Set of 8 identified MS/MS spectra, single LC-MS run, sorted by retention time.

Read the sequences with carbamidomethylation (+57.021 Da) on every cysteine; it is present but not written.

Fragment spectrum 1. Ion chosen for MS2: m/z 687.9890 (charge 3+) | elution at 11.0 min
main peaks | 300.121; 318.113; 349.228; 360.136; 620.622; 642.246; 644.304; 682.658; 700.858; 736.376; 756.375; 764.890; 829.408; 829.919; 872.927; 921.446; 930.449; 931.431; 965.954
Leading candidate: MADSEGASEDKEDVAPVRR
Probability: 0.90
PTMs: none | Chemical formula: C82H136N26O34S | Bond coverage: 8 of 18
Annotation: 318.113 (b3) | 349.228 (y6 2+) | 644.304 (y18 3+) | 700.858 (y12 2+) | 736.376 (y13 2+) | 756.375 (y14-NH3 2+) | 764.890 (y14 2+) | 829.408 (y15 2+) | 872.927 (y16 2+) | 921.446 (y17-H2O 2+) | 930.449 (y17 2+) | 965.954 (y18 2+)

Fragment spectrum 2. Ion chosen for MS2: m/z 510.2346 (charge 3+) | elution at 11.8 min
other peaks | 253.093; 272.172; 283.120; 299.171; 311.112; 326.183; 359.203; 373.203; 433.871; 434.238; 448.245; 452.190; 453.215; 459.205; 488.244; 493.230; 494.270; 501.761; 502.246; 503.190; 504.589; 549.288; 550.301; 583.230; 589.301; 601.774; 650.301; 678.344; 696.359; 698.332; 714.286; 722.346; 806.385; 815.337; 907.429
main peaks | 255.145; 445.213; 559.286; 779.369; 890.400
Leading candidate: YSHDQTTFTTEAK
Probability: 0.90
PTMs: none | Chemical formula: C66H97N17O25 | Bond coverage: 4 of 12
Annotation: 448.245 (y4) | 503.190 (b4) | 549.288 (y5) | 678.344 (y6-H2O) | 696.359 (y6) | 714.286 (b6-H2O) | 815.337 (b7-H2O)
Apparently also in the isolation window: LQGYAESPR, 2+, precursor 510.76. Ions: 272.172 (y2) | 299.171 (b3) | 359.203 (y3) | 488.244 (y4) | 559.286 (y5) | 722.346 (y6) | 779.369 (y7) | 907.429 (y8)

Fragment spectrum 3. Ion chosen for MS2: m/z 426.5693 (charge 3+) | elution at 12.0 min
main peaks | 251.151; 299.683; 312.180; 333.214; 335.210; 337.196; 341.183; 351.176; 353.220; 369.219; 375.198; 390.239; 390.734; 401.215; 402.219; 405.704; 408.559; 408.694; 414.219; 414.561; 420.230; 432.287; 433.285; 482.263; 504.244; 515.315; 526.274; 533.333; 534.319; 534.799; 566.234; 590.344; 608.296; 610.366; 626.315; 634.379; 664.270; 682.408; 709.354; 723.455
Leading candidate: EKLESGTTVSVK
Probability: 0.90
PTMs: none | Chemical formula: C54H96N14O21 | Bond coverage: 4 of 11
Annotation: 333.214 (y3) | 337.196 (y7-H2O 2+) | 353.220 (b3-H2O) | 432.287 (y4) | 482.263 (b4-H2O) | 515.315 (y5-H2O) | 533.333 (y5) | 626.315 (b6-H2O) | 634.379 (y6)

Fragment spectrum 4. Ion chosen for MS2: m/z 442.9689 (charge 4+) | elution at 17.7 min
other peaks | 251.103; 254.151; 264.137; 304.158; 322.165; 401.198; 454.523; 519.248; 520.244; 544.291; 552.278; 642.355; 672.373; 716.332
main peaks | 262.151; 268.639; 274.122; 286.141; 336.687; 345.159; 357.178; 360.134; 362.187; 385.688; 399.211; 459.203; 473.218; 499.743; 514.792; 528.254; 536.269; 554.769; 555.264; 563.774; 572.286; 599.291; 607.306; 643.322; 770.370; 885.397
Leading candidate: ICAQVAAGLDYAHHSR
Probability: 0.99
PTMs: only the fixed ones | Chemical formula: C75H117N25O23S | Bond coverage: 13 of 15
Annotation: 262.151 (y2) | 268.639 (y4 2+) | 274.122 (b2) | 286.141 (int. GLD) | 304.158 (y5 2+) | 345.159 (b3) | 357.178 (int. AGLD) | 360.134 (int. CAQ) | 385.688 (y6 2+) | 399.211 (y3) | 459.203 (int. CAQV) | 473.218 (b4) | 499.743 (y8 2+) | 528.254 (y9 2+) | 536.269 (y4) | 544.291 (a5) | 554.769 (y10-H2O 2+) | 555.264 (b5-NH3) | 563.774 (y10 2+) | 572.286 (b5) | 599.291 (y11 2+) | 607.306 (y5) | 643.322 (b6) | 770.370 (y6) | 885.397 (y7)

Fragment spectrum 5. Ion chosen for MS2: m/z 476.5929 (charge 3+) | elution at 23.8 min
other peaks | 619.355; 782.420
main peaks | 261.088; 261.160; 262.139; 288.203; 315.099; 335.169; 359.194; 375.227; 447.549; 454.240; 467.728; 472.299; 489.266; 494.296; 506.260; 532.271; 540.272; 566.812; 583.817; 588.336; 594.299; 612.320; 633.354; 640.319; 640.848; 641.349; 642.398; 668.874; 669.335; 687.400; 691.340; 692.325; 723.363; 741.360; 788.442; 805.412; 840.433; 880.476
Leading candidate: ERPAWTVVNLDK
Probability: 0.99
PTMs: none | Chemical formula: C64H102N18O19 | Bond coverage: 7 of 11
Annotation: 262.139 (y2) | 375.227 (y3) | 454.240 (b4) | 489.266 (y4) | 583.817 (b10 2+) | 588.336 (y5) | 612.320 (a5) | 640.319 (b5) | 640.848 (y11-H2O 2+) | 641.349 (y11-NH3 2+) | 687.400 (y6) | 723.363 (b6-H2O) | 741.360 (b6) | 788.442 (y7) | 840.433 (b7)

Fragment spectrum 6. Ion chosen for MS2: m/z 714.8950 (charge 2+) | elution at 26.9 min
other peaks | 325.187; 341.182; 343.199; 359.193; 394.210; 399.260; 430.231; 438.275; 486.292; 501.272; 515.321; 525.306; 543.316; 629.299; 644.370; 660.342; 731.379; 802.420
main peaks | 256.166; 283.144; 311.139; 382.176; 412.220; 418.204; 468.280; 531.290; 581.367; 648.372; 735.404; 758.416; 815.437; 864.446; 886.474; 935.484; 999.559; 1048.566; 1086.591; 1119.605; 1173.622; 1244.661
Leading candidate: LAASSLAGNLIGGER
Probability: 0.99
PTMs: none | Chemical formula: C60H105N19O21 | Bond coverage: 10 of 14
Annotation: 256.166 (b3) | 325.187 (b4-H2O) | 343.199 (b4) | 359.193 (int. ASSL) | 412.220 (b5-H2O) | 418.204 (y4) | 430.231 (b5) | 515.321 (a6) | 525.306 (b6-H2O) | 531.290 (y5) | 543.316 (b6) | 644.370 (y6) | 758.416 (y7) | 815.437 (y8) | 886.474 (y9) | 999.559 (y10) | 1086.591 (y11) | 1173.622 (y12) | 1244.661 (y13)
Apparently also in the isolation window: FYALAESPQLYK, 2+, precursor 715.37. Ions: 311.139 (b2) | 382.176 (b3) | 648.372 (y5) | 735.404 (y6) | 864.446 (y7) | 935.484 (y8) | 1048.566 (y9) | 1119.605 (y10)

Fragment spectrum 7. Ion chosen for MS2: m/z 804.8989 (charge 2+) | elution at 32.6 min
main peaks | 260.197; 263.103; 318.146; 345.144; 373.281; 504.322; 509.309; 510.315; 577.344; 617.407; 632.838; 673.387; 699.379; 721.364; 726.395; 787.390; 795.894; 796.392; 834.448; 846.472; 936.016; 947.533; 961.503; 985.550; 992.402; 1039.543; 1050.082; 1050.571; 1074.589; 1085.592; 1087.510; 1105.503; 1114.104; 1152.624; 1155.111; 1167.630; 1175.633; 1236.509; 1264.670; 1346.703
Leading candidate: GGETPGYLIGNDLFR
Probability: 0.90
PTMs: none | Chemical formula: C72H109N19O23 | Bond coverage: 4 of 14
Annotation: 318.146 (int. PGY) | 345.144 (b4) | 632.838 (y11 2+) | 721.364 (y6) | 795.894 (parent-H2O 2+) | 796.392 (parent-NH3 2+) | 834.448 (y7) | 947.533 (y8) | 1264.670 (y11)

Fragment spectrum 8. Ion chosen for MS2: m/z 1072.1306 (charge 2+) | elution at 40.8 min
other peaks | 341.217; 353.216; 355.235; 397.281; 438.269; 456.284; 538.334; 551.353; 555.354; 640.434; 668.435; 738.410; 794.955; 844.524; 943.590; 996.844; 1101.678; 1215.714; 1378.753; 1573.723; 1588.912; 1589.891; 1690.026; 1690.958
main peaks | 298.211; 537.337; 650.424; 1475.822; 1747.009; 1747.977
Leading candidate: AILVGTLPYNSAVLTQTLLR
Probability: 0.90
PTMs: none | Chemical formula: C98H167N25O28 | Bond coverage: 9 of 19
Annotation: 298.211 (b3) | 397.281 (b4) | 456.284 (int. QTLL) | 537.337 (b6-H2O) | 555.354 (b6) | 650.424 (b7-H2O) | 668.435 (b7) | 738.410 (y13 2+) | 794.955 (y14 2+) | 844.524 (y7) | 943.590 (y8) | 1101.678 (y10) | 1215.714 (y11) | 1378.753 (y12) | 1475.822 (y13) | 1588.912 (y14) | 1747.009 (y16)

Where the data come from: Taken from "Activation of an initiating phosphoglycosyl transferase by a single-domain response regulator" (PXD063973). This sample is of Myxococcus xanthus DK 1622 origin. Sample details: strain: DK1622 background; material: cells. For digestion, trypsin was used. MS instrument: Orbitrap Exploris 480 | fragmentation: HCD.